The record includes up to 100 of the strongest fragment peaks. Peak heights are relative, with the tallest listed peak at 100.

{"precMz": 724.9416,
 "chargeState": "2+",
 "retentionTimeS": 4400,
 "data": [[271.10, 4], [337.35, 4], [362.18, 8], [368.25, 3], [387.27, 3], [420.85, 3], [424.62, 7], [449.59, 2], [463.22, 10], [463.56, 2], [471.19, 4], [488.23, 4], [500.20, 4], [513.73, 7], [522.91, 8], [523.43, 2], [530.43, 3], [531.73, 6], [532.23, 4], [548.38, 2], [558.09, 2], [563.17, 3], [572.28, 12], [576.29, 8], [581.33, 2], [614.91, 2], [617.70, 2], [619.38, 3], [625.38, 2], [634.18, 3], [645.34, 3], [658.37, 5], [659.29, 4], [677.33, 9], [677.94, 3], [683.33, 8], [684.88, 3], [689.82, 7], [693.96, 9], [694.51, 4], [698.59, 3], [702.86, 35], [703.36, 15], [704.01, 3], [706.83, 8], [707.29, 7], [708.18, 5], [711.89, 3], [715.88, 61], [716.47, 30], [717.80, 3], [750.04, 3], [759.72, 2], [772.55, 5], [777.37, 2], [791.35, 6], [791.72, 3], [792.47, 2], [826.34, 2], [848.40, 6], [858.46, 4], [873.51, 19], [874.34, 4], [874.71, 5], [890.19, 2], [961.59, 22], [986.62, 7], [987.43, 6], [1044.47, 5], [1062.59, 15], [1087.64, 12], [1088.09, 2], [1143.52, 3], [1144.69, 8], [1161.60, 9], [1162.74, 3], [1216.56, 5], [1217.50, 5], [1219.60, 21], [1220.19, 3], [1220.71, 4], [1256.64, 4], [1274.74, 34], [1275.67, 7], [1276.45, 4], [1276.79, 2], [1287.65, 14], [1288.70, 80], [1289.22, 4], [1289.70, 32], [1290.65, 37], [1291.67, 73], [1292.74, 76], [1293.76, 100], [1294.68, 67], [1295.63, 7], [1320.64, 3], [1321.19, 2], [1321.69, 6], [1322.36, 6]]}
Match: [+304.2071]-GTLTNGLTVLR
Assignment confidence: very high, 99%
Modifications: a TMTpro tag on the N-terminus; Formula: C57[13C]7H114N16[15N]2O19; Precursor mass error: +0.2 ppm; Intensity explained: 24%; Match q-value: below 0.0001; Protein match: Zinc protease (KY5_5974, A0A291QHB9); Protein's organism: Streptomyces formicae; Neutral mass: 1447.869 Da
Interpreted peaks:
362.18  b(1)
387.27  y(3)
463.22  b(2)
488.23  y(4)
548.38  a(3)
576.29  b(3)
658.37  y(6)
677.33  b(4)
715.88  parent-18^2+
791.35  b(5)
848.40  b(6)
873.51  y(8)
874.34  y(8) 13C
961.59  b(7)
986.62  y(9)
1062.59  b(8)
1087.64  y(10)
1144.69  b(9)-17
1161.60  b(9)
1162.74  b(9) 13C
1256.64  b(10)-18
1274.74  b(10)
1275.67  b(10) 13C

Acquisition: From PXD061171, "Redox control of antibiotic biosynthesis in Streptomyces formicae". The biological material was derived from Streptomyces formicae. Conditions of this sample: material: whole-cell biomass; medium: SFM agar; time: 5 days growth. Digestion: trypsin. Instrument and fragmentation method: Orbitrap Eclipse, CID. Fragment tolerance: 0.5 m/z.